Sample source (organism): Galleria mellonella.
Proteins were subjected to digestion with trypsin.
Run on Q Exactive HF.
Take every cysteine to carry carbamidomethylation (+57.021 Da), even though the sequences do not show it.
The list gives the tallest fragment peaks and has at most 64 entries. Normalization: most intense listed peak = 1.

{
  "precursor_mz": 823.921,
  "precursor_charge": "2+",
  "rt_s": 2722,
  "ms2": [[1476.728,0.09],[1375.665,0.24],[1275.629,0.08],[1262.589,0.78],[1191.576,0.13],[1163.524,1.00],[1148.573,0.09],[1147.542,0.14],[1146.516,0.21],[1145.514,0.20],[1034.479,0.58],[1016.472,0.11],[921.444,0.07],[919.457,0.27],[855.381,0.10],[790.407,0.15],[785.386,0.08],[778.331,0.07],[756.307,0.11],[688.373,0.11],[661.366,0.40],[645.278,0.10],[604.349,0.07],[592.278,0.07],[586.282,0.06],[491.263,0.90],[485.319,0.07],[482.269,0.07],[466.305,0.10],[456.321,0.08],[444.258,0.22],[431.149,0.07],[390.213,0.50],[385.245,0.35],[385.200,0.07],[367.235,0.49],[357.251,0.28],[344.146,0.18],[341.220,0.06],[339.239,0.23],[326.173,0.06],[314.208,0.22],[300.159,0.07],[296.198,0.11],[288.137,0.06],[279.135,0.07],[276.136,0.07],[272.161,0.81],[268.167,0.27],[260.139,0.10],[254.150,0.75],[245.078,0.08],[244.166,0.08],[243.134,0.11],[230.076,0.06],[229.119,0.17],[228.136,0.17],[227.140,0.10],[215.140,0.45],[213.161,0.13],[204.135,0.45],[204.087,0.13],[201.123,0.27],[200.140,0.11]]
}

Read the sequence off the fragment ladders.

With m/z 823.921 and charge 2+, the precursor has a neutral mass of 1645.827 Da.

The y series is read from the C-terminus and starts from water plus a proton (19.018):
y2 204.135: +185.117 = a gap consistent with G + K
y3 390.213: +186.078 = W
y4 491.263: +101.050 = T
y5 604.349: +113.086 = L/I
y6 661.366: +57.017 = G
y7 790.407: +129.041 = E
y8 919.457: +129.050 = E
y9 1034.479: +115.022 = D
y10 1163.524: +129.045 = E
y11 1262.589: +99.065 = V
y12 1375.665: +113.076 = L/I
y13 1476.728: +101.063 = T
Step from the last y ion to MH+: 170.11 = a gap consistent with A + V, or G + L/I

b series, reading in from the N-terminus, initial value a proton (1.007):
b(n) 272.161: +271.154 = a gap that this step does not resolve
b(n) 385.245: +113.084 = L/I

So far the sequence reads <170.11>TLVEDEEGLTW<185.117>, with masses in place of the unread parts. Any L could be I.

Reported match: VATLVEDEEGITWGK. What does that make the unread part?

170.11 = VA (calculated 170.106)
185.117 = GK (calculated 185.116)
Calculated mass 1645.820 Da; observed 1645.827 Da.

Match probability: 0.99
Matched peaks:
201.123: internal VE-CO
204.135: y2
213.161: internal LV
215.140: internal TL
229.119: internal VE
244.166: a3
245.078: internal ED
254.150: b3-H2O
260.139: internal TW-CO
272.161: b3
288.137: internal TW
296.198: internal TLV-H2O
314.208: internal TLV
344.146: internal VED
357.251: a4
367.235: b4-H2O
385.245: b4
390.213: y3
466.305: b5-H2O
491.263: y4
604.349: y5
661.366: y6
790.407: y7
919.457: y8
1016.472: y9-H2O
1034.479: y9
1145.514: y10-H2O
1146.516: y10-H2O M+1
1163.524: y10
1262.589: y11
1375.665: y12
1476.728: y13